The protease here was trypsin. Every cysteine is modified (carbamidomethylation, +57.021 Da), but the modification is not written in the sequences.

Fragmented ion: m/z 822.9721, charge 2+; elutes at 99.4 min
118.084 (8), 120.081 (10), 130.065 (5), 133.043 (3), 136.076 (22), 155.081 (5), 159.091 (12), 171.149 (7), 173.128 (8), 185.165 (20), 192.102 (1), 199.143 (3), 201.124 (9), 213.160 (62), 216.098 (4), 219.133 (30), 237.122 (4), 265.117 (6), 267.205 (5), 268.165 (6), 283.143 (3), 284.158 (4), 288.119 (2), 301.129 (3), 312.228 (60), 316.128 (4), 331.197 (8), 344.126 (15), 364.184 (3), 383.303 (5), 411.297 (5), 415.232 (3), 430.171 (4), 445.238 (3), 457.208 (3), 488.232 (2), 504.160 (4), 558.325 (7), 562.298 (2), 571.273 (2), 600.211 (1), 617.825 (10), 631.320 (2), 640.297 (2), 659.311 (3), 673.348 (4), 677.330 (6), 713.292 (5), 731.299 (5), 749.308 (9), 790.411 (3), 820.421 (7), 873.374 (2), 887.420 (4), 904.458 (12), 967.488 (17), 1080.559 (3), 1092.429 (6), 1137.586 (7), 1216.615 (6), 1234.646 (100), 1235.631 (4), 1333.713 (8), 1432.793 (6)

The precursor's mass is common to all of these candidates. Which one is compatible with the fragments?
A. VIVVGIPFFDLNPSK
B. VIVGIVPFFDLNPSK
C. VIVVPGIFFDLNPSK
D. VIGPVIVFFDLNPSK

C, which is VIVVPGIFFDLNPSK.

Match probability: 99%
Assigned peaks:
mz,ion
120.081,imm F
155.081,internal-PG
171.149,internal-VV-CO
185.165,a2
199.143,internal-VV
213.160,b2
268.165,internal-PGI
312.228,b3
331.197,y3
383.303,a4
411.297,b4
415.232,internal-PGIF
445.238,y4
558.325,y5
562.298,internal-PGIFF
617.825,y11^2
673.348,y6
677.330,internal-PGIFFD
820.421,y7
967.488,y8
1080.559,y9
1137.586,y10
1234.646,y11
1333.713,y12
1432.793,y13